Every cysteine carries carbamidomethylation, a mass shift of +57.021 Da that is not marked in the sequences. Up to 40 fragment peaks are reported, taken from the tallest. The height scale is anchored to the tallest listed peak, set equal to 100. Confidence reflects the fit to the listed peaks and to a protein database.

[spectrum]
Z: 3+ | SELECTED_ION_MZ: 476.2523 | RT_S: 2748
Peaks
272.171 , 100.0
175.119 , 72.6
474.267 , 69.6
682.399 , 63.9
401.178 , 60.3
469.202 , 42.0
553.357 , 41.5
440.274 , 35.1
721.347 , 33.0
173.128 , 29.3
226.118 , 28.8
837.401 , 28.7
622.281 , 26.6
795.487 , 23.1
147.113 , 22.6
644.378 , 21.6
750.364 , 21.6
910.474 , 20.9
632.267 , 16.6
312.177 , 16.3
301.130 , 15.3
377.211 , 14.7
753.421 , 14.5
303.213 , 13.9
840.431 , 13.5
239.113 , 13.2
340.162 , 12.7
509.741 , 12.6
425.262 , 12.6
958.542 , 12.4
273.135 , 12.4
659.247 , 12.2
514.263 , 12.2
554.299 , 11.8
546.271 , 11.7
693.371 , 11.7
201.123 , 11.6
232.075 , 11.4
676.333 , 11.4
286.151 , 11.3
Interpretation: PQNEYIELHRK
Chance of being right: 0.99
Modified residues: none
Molecular formula: C63H99N19O19
Monoisotopic mass: 1425.7365 Da
Share of listed intensity explained: 30%
Bond coverage: 9 of 10
Species: Homo sapiens
Residues whose order the peaks leave open: P1-Q2
Assigned peaks: 147.11 is y1 +K | 303.21 is y2 +R | 440.27 is y3 +H | 553.36 is y4 +L | 682.40 is y5 +E | 795.49 is y6 +I | 958.54 is y7 +Y | 226.12 is b2 +PQ | 340.16 is b3 +N | 469.20 is b4 +E | 632.27 is b5 +Y

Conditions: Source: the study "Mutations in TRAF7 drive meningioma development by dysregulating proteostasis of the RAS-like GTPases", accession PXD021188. The biological material was derived from Homo sapiens. Conditions of this sample: material: primary meningeal cells; extract: tryptic digest, total proteome. For digestion, trypsin was used. MS instrument: Q Exactive HF.